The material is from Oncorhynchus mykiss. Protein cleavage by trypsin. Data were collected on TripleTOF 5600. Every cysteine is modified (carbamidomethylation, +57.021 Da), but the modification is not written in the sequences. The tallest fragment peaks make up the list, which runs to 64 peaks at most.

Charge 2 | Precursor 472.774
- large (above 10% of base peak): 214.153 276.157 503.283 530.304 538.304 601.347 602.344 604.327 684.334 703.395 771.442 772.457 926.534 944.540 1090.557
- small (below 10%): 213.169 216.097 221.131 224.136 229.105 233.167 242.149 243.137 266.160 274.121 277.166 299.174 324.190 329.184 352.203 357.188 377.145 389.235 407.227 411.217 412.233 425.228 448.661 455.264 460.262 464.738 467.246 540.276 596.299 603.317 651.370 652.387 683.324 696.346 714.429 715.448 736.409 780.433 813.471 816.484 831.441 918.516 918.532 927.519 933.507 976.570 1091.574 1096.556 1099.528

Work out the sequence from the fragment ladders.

For the precursor at m/z 472.774 in charge state 2+, the neutral mass is 943.533 Da.

y ions read from the C-terminal end; the starting point is water plus a proton (19.018):
y2 276.157: +257.139 = a gap that fits E + K, or R + T (order open)
y3 389.235: +113.078 = L/I
y4 503.283: +114.048 = N
y5 604.327: +101.044 = T
y6 703.395: +99.068 = V
y7 816.484: +113.089 = L/I
Delta (MH+ - last y): 128.06 = Q

The steps fix QLVTNL[257.139], where a mass stands for residues that they leave open. Each L may be isoleucine.

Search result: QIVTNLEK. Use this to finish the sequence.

257.139 Da is EK, whose residues add up to 257.138.
Its calculated mass is 943.534 Da, and the precursor gives 943.533.

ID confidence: high, 99%
Interpreted peaks:
a2+	214.153
b2-H2O+	224.136
b2+	242.149
y4-H2O++	243.137
y2+	276.157
b3-NH3+	324.190
internal TNL	329.184
y6++	352.203
y3+	389.235
y4+	503.283
b5-H2O+	538.304
y5+	604.327
b6-H2O+	651.370
y6+	703.395
b7-H2O+	780.433
y7+	816.484
parent+	944.540